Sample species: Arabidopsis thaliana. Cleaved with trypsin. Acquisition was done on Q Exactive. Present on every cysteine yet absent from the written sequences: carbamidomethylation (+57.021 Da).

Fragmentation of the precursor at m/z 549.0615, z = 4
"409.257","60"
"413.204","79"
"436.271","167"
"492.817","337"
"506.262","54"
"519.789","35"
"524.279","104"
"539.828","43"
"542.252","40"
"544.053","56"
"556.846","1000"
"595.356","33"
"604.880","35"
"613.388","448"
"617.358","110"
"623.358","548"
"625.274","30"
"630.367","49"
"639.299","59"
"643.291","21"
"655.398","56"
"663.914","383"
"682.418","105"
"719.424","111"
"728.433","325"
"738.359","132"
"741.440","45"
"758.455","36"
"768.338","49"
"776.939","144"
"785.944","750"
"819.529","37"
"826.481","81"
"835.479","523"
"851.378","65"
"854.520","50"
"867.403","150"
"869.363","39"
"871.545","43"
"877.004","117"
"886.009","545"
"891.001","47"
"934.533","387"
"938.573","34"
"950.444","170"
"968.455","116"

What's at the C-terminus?
R, that is, arginine.

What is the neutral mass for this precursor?
(m/z − 1.00728) × 4 = 2192.217 Da.

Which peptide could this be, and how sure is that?
VPEPTVDETIQILKGLRER
Confidence: 98%

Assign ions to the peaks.
409.257 y10³⁺ | 413.204 internal PTVD | 436.271 y7²⁺ | 492.817 y8²⁺ | 506.262 b5-H2O | 524.279 b5 | 556.846 y9²⁺ | 604.880 y10-NH3²⁺ | 613.388 y10²⁺ | 623.358 y16³⁺ | 630.367 y5 | 639.299 internal PEPTVD | 643.291 internal PTVDET | 655.398 y11-NH3²⁺ | 663.914 y11²⁺ | 719.424 y12-H2O²⁺ | 728.433 y12²⁺ | 738.359 b7 | 741.440 y6-NH3 | 758.455 y6 | 776.939 y13-H2O²⁺ | 785.944 y13²⁺ | 826.481 y14-H2O²⁺ | 835.479 y14²⁺ | 854.520 y7-NH3 | 867.403 b8 | 871.545 y7 | 877.004 y15-H2O²⁺ | 886.009 y15²⁺ | 934.533 y16²⁺ | 950.444 b9-H2O | 968.455 b9

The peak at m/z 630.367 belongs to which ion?
The ion y5 gives the peak at m/z 630.367; it corresponds to the last 5 residues (GLRER), charge 1+.

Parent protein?
Chaperone protein ClpC1, chloroplastic (CLPC1, Q9FI56), residues 433 to 451.